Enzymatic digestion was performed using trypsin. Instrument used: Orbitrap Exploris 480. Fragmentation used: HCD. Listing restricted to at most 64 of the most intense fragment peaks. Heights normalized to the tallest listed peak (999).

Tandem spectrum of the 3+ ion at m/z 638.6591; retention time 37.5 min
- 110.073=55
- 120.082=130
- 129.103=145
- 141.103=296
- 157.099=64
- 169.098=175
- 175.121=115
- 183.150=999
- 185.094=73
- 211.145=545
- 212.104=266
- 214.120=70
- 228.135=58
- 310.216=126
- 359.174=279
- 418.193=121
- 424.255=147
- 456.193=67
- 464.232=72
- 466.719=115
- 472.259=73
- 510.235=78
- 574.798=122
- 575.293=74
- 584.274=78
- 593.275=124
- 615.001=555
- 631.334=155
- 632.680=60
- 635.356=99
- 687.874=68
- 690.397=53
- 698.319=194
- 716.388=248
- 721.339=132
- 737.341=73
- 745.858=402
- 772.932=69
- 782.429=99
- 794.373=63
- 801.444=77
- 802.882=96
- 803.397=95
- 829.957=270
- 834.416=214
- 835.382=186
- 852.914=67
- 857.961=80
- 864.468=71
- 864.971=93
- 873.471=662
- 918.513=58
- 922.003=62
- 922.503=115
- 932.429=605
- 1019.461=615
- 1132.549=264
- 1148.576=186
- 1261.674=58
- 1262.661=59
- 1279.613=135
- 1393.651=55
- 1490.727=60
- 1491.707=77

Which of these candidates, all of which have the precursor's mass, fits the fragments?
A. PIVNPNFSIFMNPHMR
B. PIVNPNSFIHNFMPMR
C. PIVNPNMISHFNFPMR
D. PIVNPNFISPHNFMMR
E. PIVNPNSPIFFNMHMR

D fits best. The b and y ions that match come to 14 for A, 12 for B, 12 for C, 20 for D and 12 for E.

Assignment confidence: 0.99
Fragment ions:
a2	183.150
y8	1019.461
y7	932.429
b2	211.145
y12^2	745.858
int. PNF	359.174
int. NP	212.104
y9	1132.549
y5	698.319
y6	835.382
b4	424.255
y10	1279.613
immonium F	120.082
b3	310.216
y6^2	418.193
y1	175.121
y7^2	466.719
b7	782.429
b6	635.356
y13^2	802.882
y8^2	510.235
y4	584.274
y12-NH3^2	737.341
int. SP	185.094
int. PNFI	472.259
int. VN	214.120
int. SP-CO	157.099
y13-NH3^2	794.373
y12	1490.727
y11	1393.651
immonium H	110.073